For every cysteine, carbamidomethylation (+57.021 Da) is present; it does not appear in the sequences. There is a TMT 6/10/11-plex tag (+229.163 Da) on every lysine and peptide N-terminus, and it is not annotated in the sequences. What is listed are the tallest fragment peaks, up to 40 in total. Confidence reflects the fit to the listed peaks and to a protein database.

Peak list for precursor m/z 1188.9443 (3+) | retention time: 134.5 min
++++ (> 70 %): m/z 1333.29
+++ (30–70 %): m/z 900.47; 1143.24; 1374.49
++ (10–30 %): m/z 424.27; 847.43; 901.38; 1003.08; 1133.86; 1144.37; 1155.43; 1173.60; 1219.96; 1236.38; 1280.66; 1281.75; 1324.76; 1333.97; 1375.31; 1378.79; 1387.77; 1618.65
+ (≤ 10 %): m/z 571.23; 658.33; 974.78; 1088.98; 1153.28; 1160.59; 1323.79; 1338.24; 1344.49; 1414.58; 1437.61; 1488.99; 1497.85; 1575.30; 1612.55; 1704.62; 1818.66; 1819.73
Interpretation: LLDSLEPPGEPGPSTNIPEN(+0.98)DTVDGREEK
ID confidence: 30%
Other possibilities: LLDSLEPPGEPGPSTN(+0.98)IPENDTVDGREEK, 5%
Neutral mass: 3563.811 Da
Peak annotations for the leading candidate: y23++ at 1333.29 | y19++ at 1143.24 | b6 at 900.47 | y5++ at 424.27 | b6 isotope at 901.38 | b10 at 1280.66 | y21++ at 1236.38 | y5 at 847.43 | y12 at 1618.65 | y26++ at 1497.85 | b3 at 571.23 | b4 at 658.33

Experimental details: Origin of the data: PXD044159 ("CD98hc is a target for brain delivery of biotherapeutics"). The origin of the sample is Homo sapiens. The proteins underwent trypsin digestion. Acquired on Orbitrap Fusion with CID. Fragments were measured at unit resolution, so match them within 0.5 m/z.